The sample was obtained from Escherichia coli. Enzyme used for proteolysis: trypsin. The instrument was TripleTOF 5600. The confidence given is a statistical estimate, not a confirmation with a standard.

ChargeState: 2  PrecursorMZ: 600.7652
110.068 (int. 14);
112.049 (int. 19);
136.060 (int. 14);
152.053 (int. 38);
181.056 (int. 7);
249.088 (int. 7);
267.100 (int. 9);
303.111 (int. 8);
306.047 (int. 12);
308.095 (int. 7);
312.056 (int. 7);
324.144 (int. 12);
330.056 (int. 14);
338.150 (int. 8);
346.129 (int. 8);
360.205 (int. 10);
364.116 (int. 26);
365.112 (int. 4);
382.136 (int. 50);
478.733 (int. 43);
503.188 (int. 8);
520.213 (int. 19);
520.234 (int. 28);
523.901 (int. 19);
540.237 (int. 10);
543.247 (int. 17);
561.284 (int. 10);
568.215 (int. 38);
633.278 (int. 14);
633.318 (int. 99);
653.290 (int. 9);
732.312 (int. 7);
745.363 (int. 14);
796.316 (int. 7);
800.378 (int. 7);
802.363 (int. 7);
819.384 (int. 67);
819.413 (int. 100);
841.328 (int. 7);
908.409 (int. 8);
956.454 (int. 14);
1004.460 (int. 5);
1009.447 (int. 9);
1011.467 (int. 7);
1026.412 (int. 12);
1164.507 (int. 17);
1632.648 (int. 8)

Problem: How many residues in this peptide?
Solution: It has 9 residues.

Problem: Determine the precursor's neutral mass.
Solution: 1199.516 Da, i.e. (m/z − 1.00728) × 2.

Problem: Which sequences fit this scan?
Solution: DEHWIC[Carbamidomethyl]GQR
Certainty: 0.99
Also possible: -

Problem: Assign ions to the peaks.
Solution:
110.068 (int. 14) H immonium;
112.049 (int. 19) unknown;
136.060 (int. 14) unknown;
152.053 (int. 38) unknown;
181.056 (int. 7) unknown;
249.088 (int. 7) unknown;
267.100 (int. 9) unknown;
303.111 (int. 8) unknown;
306.047 (int. 12) unknown;
308.095 (int. 7) unknown;
312.056 (int. 7) unknown;
324.144 (int. 12) internal HW;
330.056 (int. 14) unknown;
338.150 (int. 8) unknown;
346.129 (int. 8) unknown;
360.205 (int. 10) y3;
364.116 (int. 26) unknown;
365.112 (int. 4) unknown;
382.136 (int. 50) b3;
478.733 (int. 43) y7^2;
503.188 (int. 8) unknown;
520.213 (int. 19) unknown;
520.234 (int. 28) y4;
523.901 (int. 19) unknown;
540.237 (int. 10) unknown;
543.247 (int. 17) y8^2;
561.284 (int. 10) unknown;
568.215 (int. 38) b4;
633.278 (int. 14) unknown;
633.318 (int. 99) y5;
653.290 (int. 9) unknown;
732.312 (int. 7) unknown;
745.363 (int. 14) unknown;
796.316 (int. 7) unknown;
800.378 (int. 7) unknown;
802.363 (int. 7) y6-NH3;
819.384 (int. 67) y6;
819.413 (int. 100) unknown;
841.328 (int. 7) b6;
908.409 (int. 8) unknown;
956.454 (int. 14) y7;
1004.460 (int. 5) unknown;
1009.447 (int. 9) unknown;
1011.467 (int. 7) unknown;
1026.412 (int. 12) b8;
1164.507 (int. 17) unknown;
1632.648 (int. 8) unknown

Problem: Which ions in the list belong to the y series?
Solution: y3, y4, y5, y6, y7 and y8.